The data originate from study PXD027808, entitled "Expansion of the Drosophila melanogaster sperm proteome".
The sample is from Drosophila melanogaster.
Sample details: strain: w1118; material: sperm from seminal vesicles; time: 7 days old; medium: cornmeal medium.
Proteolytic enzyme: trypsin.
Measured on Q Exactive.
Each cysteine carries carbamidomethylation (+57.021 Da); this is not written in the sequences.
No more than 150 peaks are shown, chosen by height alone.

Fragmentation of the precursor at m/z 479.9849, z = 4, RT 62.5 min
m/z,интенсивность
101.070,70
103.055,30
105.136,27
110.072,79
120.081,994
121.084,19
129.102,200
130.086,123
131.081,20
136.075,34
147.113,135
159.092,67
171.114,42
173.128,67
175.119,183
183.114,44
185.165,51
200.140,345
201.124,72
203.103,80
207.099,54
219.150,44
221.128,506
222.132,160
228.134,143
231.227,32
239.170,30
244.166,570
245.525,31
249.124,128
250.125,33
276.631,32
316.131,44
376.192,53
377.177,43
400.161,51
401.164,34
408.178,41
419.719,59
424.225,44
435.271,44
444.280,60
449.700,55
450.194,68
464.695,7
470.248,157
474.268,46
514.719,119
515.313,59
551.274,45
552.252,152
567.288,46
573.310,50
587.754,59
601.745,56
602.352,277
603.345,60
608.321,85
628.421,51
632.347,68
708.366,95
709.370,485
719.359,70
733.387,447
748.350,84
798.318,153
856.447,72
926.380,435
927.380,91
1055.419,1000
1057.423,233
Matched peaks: 101.07 Imm-Q, 110.07 Imm-H, 120.08 Imm-F, 121.08 Imm-F 13C, 129.10 y1-H2O, 130.09 y1-NH3, 147.11 y1, 173.13 internal-IS-CO, 183.11 internal-IS-H2O, 201.12 internal-IS, 244.17 y2, 276.63 b4 2+, 444.28 y4, 515.31 y5, 552.25 b4, 601.75 b9 2+, 602.35 y6, 798.32 b6, 926.38 b7, 927.38 b7 13C, 1055.42 b8
Peptide call: REEHMDQEFISASLPK (firm, 99%)
Modified residues: none | Elemental formula: C82H129N23O28S | Monoisotopic mass: 1915.9098 Da | Precursor mass error: +0.4 ppm | Explained intensity: 49% | Order not fixed by the main ion series: R1-H4, M5-D6, S13-L14